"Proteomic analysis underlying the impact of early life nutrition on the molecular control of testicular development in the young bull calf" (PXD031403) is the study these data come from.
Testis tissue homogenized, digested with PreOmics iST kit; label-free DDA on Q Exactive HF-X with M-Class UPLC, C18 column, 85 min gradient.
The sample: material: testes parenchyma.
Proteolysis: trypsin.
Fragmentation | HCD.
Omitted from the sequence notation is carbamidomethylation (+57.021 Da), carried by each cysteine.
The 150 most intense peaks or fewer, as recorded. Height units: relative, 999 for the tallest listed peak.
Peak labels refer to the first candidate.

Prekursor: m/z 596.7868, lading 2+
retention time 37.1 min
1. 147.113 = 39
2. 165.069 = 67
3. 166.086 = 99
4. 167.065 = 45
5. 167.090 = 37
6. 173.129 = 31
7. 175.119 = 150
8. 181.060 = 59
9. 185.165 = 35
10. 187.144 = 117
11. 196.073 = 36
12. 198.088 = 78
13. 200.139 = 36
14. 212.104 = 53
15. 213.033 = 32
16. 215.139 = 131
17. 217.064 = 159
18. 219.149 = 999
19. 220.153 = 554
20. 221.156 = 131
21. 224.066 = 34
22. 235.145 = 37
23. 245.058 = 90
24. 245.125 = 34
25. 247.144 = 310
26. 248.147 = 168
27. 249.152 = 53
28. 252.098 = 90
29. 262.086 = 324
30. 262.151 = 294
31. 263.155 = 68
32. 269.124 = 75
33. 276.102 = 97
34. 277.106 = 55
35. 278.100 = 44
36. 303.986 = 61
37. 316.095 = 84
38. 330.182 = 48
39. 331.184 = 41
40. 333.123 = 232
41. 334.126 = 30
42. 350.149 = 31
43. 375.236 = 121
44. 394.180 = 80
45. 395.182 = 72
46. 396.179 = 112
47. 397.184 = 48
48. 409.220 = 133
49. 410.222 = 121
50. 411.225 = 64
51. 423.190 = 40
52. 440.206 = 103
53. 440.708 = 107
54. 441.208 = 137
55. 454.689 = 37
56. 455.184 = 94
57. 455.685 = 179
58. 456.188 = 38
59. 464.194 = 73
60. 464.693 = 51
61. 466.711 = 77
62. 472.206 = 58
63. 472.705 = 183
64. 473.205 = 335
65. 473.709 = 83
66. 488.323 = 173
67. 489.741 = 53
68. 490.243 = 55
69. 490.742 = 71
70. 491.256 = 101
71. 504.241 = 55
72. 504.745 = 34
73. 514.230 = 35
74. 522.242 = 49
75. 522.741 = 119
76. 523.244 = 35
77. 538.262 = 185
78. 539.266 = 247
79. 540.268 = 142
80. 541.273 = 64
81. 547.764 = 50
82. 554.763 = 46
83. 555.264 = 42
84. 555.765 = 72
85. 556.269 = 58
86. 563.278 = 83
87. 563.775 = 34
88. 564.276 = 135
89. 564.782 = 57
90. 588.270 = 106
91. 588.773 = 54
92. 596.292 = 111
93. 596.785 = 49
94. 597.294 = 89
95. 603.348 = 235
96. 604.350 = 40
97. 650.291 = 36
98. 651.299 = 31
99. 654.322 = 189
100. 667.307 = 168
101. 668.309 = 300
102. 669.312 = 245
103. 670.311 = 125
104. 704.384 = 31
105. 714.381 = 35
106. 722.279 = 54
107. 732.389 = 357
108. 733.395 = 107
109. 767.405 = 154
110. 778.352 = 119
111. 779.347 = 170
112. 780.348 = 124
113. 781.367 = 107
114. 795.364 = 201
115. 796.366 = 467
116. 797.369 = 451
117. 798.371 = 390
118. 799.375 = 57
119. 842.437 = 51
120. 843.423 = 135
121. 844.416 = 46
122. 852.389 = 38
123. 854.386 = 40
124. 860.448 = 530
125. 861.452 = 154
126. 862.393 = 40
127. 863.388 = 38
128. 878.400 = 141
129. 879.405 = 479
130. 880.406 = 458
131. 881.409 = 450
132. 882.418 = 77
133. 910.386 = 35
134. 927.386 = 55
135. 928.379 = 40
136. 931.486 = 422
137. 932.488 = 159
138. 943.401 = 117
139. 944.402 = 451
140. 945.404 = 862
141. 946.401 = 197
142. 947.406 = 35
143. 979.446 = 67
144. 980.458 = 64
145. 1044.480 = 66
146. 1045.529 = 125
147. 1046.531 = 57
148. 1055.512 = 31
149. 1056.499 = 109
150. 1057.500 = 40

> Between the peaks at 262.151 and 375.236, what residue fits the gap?
The gap amounts to 113.085; the matching residue is leucine or isoleucine (L/I) at residue mass 113.084.

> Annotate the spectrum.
[(175.119, "y1"), (262.151, "y2"), (375.236, "y3"), (488.323, "y4"), (603.348, "y5"), (732.389, "y6"), (860.448, "y7"), (931.486, "y8"), (1045.529, "y9"), (262.086, "b2"), (333.123, "b3"), (245.125, "y2-NH3"), (714.381, "y6-H2O"), (842.437, "y7-H2O"), (843.423, "y7-NH3"), (198.088, "b2-CH4SO"), (245.058, "b2-NH3"), (269.124, "b3-CH4SO"), (316.095, "b3-NH3"), (397.184, "b4-CH4SO"), (564.782, "precursor-CH4SO^2"), (588.270, "precursor-NH3^2"), (596.785, "precursor^2"), (263.155, "y2 iso1"), (334.126, "b3 iso1"), (588.773, "precursor-NH3^2 iso1"), (604.350, "y5 iso1"), (733.395, "y6 iso1"), (861.452, "y7 iso1"), (932.488, "y8 iso1"), (1046.531, "y9 iso1")]

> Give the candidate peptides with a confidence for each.
#1 M(+15.99)NAQEDLLSR | confident

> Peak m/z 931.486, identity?
For m/z 931.486, the assignment is y8: the last 8 residues (AQEDLLSR), charge 1+.